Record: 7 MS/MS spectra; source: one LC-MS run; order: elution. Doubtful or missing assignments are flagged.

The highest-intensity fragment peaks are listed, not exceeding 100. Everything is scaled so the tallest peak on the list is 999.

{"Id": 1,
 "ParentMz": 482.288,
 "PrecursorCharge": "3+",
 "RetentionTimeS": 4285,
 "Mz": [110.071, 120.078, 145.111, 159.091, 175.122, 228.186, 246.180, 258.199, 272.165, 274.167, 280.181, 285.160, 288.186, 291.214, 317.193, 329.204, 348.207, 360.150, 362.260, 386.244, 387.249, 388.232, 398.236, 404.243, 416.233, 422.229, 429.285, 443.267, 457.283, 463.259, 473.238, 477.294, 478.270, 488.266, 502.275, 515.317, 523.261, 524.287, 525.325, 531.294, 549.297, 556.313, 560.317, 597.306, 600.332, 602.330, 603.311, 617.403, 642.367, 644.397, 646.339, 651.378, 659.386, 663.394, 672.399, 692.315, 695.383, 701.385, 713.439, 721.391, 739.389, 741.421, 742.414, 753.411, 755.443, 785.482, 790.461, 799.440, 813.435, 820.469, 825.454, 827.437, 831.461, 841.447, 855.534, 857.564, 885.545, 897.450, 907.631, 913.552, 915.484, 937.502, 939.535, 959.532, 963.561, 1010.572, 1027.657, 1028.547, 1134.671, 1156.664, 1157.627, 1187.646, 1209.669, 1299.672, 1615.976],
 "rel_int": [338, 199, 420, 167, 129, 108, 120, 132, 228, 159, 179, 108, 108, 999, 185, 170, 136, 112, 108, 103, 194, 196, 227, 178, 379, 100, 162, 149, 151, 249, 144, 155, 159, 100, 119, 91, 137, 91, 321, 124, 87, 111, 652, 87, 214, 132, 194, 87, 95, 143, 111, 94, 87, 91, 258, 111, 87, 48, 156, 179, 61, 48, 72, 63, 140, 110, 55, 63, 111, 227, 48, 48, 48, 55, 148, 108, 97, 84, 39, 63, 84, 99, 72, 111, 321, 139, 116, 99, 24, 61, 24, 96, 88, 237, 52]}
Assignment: (itraq4)-LAGRFPVPGDK(itraq4)
Confidence in the match: 0.85
Annotation:
m/z 291.214: y1
m/z 463.259: y3
m/z 560.317: y4
m/z 659.386: y5
m/z 1187.646: y10
m/z 885.545: b7
m/z 443.267: b7++
m/z 388.232: y2-H2O
m/z 642.367: y5-NH3
m/z 525.325: b4-NH3
m/z 672.399: b5-NH3
m/z 120.078: imm F

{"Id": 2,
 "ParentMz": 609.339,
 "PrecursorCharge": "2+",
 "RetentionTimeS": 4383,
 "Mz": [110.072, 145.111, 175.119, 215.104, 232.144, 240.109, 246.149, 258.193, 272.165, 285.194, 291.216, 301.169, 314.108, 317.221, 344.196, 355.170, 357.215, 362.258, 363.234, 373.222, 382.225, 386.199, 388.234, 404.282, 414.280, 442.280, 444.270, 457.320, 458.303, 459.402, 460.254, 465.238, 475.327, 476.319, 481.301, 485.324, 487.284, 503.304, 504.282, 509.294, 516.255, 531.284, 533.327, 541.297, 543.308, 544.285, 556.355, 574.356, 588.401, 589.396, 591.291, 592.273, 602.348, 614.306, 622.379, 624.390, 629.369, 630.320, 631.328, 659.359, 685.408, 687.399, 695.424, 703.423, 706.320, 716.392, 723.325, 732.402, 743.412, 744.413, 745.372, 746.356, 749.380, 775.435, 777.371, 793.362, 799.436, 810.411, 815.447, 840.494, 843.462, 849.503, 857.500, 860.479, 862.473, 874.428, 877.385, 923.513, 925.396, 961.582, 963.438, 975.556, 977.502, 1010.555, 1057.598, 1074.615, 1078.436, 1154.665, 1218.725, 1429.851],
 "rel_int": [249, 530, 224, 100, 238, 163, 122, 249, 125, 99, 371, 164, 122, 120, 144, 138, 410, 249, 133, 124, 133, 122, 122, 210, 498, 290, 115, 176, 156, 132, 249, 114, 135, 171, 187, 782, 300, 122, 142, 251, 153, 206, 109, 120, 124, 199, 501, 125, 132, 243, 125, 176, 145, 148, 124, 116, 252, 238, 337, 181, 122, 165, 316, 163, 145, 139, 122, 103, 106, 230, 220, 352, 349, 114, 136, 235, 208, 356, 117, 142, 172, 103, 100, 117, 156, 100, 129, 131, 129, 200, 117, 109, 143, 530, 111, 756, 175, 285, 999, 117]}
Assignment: unknown

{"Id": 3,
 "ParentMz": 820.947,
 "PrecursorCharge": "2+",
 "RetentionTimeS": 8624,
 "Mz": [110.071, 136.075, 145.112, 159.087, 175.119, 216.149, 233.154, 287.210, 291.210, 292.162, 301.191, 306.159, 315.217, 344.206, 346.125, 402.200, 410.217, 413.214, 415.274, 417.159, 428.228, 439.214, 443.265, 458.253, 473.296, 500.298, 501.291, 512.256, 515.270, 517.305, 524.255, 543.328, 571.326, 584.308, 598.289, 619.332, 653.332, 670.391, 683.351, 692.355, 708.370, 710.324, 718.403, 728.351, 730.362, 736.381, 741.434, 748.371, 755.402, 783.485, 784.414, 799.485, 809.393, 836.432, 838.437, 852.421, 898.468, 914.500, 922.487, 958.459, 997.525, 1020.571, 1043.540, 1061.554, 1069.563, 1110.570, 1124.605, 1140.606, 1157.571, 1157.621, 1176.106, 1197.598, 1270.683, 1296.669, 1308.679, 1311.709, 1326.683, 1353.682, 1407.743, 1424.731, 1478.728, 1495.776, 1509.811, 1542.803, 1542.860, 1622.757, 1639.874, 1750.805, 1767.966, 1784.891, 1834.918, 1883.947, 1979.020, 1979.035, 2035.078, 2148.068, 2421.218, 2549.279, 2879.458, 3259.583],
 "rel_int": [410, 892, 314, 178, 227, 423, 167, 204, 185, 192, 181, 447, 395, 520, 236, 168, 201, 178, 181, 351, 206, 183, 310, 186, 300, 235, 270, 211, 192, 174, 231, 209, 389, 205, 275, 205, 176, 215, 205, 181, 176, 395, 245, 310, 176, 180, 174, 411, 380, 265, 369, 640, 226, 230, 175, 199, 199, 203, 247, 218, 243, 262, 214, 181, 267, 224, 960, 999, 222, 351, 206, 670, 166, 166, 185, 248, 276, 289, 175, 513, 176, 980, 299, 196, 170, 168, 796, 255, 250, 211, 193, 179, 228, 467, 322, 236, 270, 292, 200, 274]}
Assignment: none found
A peptide near this m/z would explain some peaks: (itraq4)-AAGVGAFLVGEAFMR [z=2] - y1 175.119, y2 306.159, b3 344.206, b5 500.298, y6 710.324, b7 718.403, y7 809.393, y8 922.487, y12 1296.669, y14 1424.731

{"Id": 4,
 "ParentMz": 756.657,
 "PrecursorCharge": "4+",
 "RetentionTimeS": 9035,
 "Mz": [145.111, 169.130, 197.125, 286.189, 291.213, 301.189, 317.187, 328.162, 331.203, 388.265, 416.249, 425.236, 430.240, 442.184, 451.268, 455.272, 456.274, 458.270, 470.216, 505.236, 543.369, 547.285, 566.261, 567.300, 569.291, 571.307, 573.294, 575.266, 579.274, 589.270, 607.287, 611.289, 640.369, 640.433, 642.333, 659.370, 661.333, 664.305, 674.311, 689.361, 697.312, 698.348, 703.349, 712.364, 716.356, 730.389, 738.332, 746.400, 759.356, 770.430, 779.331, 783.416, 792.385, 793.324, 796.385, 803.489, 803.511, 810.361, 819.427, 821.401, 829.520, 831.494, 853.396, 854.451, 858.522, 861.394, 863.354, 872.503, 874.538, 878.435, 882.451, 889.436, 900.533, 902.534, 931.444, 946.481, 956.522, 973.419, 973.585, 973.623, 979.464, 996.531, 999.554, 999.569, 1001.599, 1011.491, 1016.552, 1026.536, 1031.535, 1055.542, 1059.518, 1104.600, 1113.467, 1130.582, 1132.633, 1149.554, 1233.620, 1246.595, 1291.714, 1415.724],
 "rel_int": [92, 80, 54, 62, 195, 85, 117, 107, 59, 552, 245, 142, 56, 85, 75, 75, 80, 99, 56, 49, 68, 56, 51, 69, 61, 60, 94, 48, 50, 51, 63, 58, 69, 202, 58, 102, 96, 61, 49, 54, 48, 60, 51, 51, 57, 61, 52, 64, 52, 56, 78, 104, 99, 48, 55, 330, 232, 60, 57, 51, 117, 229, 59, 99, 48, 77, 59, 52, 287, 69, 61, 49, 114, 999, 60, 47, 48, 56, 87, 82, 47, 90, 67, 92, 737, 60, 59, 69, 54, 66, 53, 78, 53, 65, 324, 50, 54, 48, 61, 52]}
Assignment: no peptide assigned

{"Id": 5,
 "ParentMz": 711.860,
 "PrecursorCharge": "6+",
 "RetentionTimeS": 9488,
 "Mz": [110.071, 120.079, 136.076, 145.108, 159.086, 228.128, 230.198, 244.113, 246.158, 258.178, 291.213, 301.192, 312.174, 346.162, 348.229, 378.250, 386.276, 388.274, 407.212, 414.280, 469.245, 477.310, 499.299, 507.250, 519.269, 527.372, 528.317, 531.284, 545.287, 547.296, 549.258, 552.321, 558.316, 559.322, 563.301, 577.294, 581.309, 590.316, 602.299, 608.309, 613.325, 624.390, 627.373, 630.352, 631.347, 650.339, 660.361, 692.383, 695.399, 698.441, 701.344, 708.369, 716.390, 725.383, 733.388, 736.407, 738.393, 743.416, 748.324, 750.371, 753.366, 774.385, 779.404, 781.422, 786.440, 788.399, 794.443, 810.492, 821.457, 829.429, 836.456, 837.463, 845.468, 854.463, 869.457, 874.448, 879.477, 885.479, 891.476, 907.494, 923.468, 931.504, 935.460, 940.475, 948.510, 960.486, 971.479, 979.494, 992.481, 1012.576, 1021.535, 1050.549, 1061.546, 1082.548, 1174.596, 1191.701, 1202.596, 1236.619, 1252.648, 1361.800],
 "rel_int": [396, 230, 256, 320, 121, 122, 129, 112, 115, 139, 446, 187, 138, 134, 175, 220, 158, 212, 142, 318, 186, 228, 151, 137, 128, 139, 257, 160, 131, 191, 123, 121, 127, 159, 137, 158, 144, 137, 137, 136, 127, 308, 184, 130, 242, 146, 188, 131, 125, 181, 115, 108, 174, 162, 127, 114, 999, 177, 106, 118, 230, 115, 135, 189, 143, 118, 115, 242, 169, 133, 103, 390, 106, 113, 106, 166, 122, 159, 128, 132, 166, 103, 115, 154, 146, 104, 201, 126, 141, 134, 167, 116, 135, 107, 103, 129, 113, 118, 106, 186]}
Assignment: none found

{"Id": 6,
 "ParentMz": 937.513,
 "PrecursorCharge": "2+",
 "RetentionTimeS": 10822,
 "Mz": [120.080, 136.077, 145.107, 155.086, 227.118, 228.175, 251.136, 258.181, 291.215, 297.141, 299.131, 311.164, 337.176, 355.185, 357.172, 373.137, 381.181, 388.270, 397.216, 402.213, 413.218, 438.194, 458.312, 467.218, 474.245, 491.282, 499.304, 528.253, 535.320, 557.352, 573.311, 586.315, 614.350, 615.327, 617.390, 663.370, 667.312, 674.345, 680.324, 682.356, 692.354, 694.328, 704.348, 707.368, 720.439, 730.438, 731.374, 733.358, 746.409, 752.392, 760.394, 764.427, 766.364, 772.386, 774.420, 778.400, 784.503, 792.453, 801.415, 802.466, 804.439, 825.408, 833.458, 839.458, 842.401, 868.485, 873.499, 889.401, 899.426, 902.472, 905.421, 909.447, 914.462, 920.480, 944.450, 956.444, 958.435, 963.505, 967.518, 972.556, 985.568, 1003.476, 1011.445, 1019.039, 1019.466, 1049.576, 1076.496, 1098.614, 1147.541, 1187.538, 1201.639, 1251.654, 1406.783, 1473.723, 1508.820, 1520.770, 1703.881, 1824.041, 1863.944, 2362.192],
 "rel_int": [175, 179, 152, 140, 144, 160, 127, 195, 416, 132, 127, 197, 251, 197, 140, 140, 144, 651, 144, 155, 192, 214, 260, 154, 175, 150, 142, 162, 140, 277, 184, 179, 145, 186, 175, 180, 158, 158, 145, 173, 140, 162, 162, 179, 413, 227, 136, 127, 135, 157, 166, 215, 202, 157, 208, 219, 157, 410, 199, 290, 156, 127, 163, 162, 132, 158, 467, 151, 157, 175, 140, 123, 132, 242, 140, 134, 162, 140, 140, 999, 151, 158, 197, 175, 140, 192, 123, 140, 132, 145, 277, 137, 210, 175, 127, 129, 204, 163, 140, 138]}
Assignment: unassigned

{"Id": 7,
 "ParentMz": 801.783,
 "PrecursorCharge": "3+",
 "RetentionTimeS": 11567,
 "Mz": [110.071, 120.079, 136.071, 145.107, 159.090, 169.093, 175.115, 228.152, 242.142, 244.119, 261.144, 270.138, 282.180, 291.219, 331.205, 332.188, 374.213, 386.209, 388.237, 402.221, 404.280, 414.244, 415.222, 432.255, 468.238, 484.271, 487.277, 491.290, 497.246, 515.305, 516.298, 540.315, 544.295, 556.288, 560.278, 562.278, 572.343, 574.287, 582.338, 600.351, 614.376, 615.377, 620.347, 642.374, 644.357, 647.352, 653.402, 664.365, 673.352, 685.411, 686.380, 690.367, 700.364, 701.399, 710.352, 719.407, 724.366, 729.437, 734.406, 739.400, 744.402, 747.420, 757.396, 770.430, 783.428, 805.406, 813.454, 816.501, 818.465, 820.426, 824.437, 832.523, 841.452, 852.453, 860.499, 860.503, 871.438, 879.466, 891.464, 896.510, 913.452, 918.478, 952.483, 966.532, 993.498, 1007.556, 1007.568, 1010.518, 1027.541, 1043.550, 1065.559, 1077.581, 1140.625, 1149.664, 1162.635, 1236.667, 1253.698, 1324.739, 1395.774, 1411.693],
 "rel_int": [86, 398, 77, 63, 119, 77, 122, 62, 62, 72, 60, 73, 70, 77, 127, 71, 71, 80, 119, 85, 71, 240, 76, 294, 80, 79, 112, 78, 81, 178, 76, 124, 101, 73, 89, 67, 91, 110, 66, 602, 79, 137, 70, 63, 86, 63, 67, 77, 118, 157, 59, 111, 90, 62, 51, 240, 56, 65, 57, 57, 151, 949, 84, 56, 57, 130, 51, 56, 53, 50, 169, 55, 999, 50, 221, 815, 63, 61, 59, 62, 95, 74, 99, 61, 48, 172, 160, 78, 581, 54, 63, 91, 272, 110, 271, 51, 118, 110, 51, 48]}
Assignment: (itraq4)-SVTPAFLFAALLWPALQQER picked at isotope +1
Confidence in the match: 0.90
Annotation:
m/z 560.278: y4
m/z 673.352: y5
m/z 744.402: y6
m/z 841.452: y7
m/z 1027.541: y8
m/z 1140.625: y9
m/z 1253.698: y10
m/z 1324.739: y11
m/z 1395.774: y12
m/z 331.205: b2
m/z 432.255: b3
m/z 600.351: b5
m/z 747.420: b6
m/z 860.499: b7
m/z 1007.568: b8
m/z 1149.664: b10
m/z 824.437: y7-NH3
m/z 1010.518: y8-NH3
m/z 1236.667: y10-NH3
m/z 1077.581: y19-NH3++
m/z 414.244: b3-H2O
m/z 582.338: b5-H2O
m/z 282.180: int(PAL)
m/z 647.352: int(PAFLFA)
m/z 120.079: imm F
m/z 159.090: imm W

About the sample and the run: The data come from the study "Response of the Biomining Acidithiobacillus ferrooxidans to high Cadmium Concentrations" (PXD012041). Sample origin: Acidithiobacillus ferrooxidans ATCC 53993. The study asks how the biomining acidophile Acidithiobacillus ferrooxidans ATCC 53993 copes with high cadmium concentrations. Cells grown without cadmium, cells adapted to 100 mM CdSO4 and cells given a 60 min shock in 75 mM CdSO4 were compared by iTRAQ 4-plex quantitative proteomics. The three labelled samples were pooled into one mix, which was injected three times as technical replicates. Cells washed, sonicated; proteins precipitated, reduced (TCEP), alkylated (MMTS), trypsin-digested, iTRAQ 4-plex labelled (114 control, 115 adapted 100 mM CdSO4, 116 75 mM CdSO4 shock), pooled; nanoLC C18 250 min gradient, TripleTOF 5600 IDA. Conditions of this sample: strain: ATCC 53993; material: cells; itraq mix: control (114), adapted to 100 mM CdSO4 (115), 60 min shock in 75 mM CdSO4 (116). The protease here was trypsin. Analysis was carried out on TripleTOF 5600.